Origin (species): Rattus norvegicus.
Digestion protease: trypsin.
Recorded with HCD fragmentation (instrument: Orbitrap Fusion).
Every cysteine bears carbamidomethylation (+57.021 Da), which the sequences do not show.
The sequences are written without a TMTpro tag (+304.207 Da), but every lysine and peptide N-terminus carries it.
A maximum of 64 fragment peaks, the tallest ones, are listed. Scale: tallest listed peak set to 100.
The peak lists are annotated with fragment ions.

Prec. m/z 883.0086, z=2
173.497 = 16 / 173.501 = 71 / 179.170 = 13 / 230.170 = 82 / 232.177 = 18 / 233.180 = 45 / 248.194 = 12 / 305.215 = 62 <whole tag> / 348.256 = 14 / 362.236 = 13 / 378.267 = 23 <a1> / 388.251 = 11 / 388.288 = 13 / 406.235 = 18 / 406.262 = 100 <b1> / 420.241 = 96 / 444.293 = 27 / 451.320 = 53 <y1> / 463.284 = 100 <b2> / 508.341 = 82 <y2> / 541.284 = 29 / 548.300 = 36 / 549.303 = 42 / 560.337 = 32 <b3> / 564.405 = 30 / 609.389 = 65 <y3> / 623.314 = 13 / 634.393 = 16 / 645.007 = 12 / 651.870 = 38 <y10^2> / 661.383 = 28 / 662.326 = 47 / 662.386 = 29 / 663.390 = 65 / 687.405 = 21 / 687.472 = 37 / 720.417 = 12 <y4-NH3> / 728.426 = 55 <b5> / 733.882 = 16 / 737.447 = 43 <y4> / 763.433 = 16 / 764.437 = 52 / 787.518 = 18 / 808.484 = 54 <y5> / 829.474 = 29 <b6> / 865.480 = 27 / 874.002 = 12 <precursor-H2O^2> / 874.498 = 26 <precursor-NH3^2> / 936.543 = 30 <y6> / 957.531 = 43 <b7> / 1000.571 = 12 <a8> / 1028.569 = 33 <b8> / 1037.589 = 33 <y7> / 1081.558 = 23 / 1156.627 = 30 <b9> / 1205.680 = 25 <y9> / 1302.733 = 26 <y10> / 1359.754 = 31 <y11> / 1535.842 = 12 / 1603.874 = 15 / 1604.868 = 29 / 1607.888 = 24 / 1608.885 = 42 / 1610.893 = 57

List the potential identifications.
TGPPATQAQTGK (prob. 99%)

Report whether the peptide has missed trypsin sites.
The peptide contains none.

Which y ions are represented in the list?
y1, y2, y3, y4, y5, y6, y7, y9, y10 and y11.